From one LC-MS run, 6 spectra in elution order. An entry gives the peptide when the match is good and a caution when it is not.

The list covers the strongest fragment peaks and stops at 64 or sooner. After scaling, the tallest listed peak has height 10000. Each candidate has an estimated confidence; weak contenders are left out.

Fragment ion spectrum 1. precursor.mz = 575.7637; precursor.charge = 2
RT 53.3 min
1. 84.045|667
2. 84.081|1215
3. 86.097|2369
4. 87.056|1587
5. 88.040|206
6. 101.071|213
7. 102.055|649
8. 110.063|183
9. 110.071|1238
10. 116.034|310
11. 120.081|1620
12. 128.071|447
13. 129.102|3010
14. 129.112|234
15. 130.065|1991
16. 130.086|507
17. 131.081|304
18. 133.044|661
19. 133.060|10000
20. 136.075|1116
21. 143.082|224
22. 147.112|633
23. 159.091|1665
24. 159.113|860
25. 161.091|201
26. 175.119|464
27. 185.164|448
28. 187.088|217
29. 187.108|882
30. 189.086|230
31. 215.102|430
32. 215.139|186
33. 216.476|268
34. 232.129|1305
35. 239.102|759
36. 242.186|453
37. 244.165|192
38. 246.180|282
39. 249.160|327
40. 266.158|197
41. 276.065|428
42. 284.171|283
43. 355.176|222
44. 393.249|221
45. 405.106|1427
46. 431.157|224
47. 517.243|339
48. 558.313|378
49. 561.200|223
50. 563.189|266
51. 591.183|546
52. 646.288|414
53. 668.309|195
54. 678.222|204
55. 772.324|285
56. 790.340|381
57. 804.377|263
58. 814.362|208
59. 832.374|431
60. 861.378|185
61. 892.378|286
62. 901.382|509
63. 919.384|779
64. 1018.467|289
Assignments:
84.045,imm E-H2O
84.081,imm K-NH3
86.097,imm L/I
87.056,imm N
88.040,imm D
102.055,imm E
116.034,y1-NH3
133.044,imm C(cam)
133.060,y1
159.091,imm W
159.113,int SV-CO
187.108,int SV
215.102,y2-NH3
232.129,y2
242.186,b2
276.065,int C[Carbamidomethyl]D
405.106,int C[Carbamidomethyl]DE
431.157,int DEW
517.243,b4
591.183,int C[Carbamidomethyl]DEW
646.288,b5
814.362,b6-H2O
832.374,b6
901.382,b7-H2O
1018.467,b8
What it could be: {"LKC[Carbamidomethyl]DEWSVN": "very high, 99%"}
Elemental formula: C49H75N13O17S
Protein's organism: Homo sapiens
Neutral mass: 1149.513 Da

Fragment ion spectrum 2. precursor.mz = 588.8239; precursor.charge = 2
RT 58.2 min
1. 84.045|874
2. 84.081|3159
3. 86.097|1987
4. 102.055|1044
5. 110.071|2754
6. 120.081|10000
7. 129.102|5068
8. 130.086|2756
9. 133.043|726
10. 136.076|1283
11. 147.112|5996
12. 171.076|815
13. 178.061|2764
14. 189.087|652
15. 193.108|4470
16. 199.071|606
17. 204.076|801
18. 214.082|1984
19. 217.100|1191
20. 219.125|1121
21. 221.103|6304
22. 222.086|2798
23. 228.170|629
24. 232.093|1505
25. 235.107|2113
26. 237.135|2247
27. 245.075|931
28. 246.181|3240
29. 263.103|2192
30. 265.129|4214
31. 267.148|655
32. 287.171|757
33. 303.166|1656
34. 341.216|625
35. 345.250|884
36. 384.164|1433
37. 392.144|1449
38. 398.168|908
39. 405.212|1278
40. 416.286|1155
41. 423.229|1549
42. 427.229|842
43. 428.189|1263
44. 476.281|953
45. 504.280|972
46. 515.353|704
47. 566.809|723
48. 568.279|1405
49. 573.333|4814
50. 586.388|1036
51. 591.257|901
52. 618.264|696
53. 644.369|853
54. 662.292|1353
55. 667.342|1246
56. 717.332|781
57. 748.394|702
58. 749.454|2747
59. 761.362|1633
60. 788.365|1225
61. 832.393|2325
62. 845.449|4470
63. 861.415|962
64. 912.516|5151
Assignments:
84.081,imm K-NH3
110.071,imm H
129.102,y1-H2O
130.086,y1-NH3
136.076,imm Y
147.112,y1
228.170,y2-H2O
237.135,a2
246.181,y2
265.129,b2
341.216,int AVAV
345.250,y3
398.168,int YYA
405.212,int YAVA
416.286,y4
428.189,b3
515.353,y5
586.388,y6
591.257,b4
662.292,b5
749.454,y7
761.362,b6
832.393,b7
912.516,y8
What it could be: {"[Delta:H(2)C(2)]-THYYAVAVVK": "moderate, 80%"}
Neutral mass: 1175.633 Da

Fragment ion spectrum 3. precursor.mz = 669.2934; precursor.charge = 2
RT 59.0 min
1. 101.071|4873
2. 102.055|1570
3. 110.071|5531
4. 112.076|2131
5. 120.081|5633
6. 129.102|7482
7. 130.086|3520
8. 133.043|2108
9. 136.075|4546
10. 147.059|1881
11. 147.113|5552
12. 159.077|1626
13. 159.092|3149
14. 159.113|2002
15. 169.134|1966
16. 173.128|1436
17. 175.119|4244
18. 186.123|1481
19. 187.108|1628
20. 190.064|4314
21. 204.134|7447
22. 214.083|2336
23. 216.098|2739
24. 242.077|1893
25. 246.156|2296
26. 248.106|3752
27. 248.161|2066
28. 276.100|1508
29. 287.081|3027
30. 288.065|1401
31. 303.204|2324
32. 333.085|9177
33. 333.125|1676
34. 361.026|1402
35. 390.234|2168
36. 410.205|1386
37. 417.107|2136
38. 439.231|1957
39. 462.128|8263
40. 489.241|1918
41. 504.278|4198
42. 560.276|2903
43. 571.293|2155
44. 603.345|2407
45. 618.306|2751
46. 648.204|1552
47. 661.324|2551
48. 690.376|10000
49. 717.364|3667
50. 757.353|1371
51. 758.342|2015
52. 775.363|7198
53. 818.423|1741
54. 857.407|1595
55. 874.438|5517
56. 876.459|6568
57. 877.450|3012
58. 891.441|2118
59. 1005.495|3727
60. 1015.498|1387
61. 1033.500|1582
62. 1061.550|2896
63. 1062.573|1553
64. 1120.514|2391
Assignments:
102.055,imm E
129.102,y1-H2O
130.086,y1-NH3
133.043,imm C(cam)
147.113,y1
159.092,imm W
186.123,y2-H2O
187.108,y2-NH3
190.064,a1
204.134,y2
303.204,y3
333.085,b2
390.234,y4
462.128,b3
504.278,y5
603.345,y6
648.204,b4
690.376,y7
876.459,y8
1005.495,y9
1120.514,y10
What it could be: {"[Carbamidomethyl]-C[Carbamidomethyl]DEWSVNSVGK": "high, 85%"}
Elemental formula: C55H84N16O21S
Protein's organism: Homo sapiens
Neutral mass: 1336.572 Da

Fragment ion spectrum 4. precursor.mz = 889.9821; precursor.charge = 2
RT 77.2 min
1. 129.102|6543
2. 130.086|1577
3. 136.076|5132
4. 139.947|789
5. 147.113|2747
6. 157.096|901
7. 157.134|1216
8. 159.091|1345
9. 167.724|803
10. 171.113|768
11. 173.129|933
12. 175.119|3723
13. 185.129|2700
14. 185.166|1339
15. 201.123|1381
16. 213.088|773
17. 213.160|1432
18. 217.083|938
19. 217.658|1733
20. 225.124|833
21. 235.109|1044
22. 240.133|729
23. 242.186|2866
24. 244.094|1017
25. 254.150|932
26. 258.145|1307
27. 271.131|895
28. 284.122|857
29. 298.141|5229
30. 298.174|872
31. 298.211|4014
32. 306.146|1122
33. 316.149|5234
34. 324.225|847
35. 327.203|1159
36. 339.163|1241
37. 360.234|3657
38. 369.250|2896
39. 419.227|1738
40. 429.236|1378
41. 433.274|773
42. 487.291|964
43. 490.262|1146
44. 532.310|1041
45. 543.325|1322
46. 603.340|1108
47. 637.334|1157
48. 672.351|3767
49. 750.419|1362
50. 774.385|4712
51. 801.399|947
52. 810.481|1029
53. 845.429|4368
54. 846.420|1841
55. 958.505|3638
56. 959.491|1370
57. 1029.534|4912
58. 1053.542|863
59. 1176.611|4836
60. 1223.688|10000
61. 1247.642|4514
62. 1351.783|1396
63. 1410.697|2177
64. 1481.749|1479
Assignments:
136.076,imm Y
157.134,a2
175.119,y1
185.129,b2
235.109,int AY
244.094,int QD
298.211,b3
306.146,int AYA
360.234,y2
369.250,b4
419.227,int LAYA
532.310,b5
603.340,b6
750.419,b7
774.385,y6
845.429,y7
958.505,y8
1029.534,y9
1176.611,y10
1247.642,y11
1410.697,y12
1481.749,y13
What it could be: {"ALLAYAFALAGNQDK[Carbamidomethyl]R": "moderate, 75%"}
Neutral mass: 1777.950 Da

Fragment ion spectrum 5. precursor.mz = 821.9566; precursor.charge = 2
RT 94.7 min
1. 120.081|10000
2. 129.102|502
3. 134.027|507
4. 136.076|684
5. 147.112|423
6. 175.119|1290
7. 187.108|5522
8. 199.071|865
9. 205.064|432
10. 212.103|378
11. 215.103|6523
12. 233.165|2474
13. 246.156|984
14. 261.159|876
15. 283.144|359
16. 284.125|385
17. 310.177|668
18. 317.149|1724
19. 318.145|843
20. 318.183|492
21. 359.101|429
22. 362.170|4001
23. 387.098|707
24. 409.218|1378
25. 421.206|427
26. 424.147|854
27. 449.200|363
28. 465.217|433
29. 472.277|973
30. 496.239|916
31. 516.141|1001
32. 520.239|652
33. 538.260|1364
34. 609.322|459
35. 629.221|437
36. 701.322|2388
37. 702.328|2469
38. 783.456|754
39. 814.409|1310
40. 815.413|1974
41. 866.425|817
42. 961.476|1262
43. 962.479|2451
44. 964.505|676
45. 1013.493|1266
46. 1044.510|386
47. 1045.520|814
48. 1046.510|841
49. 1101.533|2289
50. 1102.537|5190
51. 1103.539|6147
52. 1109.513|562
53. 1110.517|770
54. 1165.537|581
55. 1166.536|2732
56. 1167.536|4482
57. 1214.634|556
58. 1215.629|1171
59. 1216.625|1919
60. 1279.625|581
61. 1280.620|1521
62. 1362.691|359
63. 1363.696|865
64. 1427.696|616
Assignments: none
What it could be: unknown
Neutral mass: 1641.899 Da

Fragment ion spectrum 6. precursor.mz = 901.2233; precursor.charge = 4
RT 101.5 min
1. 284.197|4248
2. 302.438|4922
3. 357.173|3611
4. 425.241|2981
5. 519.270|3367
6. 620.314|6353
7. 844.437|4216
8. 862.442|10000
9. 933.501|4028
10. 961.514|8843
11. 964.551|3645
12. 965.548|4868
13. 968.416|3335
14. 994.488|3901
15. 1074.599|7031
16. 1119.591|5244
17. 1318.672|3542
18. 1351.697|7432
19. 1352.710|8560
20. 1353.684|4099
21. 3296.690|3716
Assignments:
519.270,y4
620.314,y5
844.437,y7-H2O
862.442,y7
961.514,y8
994.488,b18 2+
1074.599,y9
1119.591,b30 3+
1351.697,b12
1352.710,b12 iso1
What it could be: {"SGNTFRPEVHLLPPPSEELALNELVT[Formyl]LTC[Carbamidomethyl]LAR": "low, 40%"}
Neutral mass: 3600.864 Da

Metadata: The specimen is from Homo sapiens. Sample conditions: material: wound fluid; clinical group: fingertip amputation wound; treatment: silicone finger cap. Proteins were cut into peptides with trypsin. Mass spectrometer used: Q Exactive HF.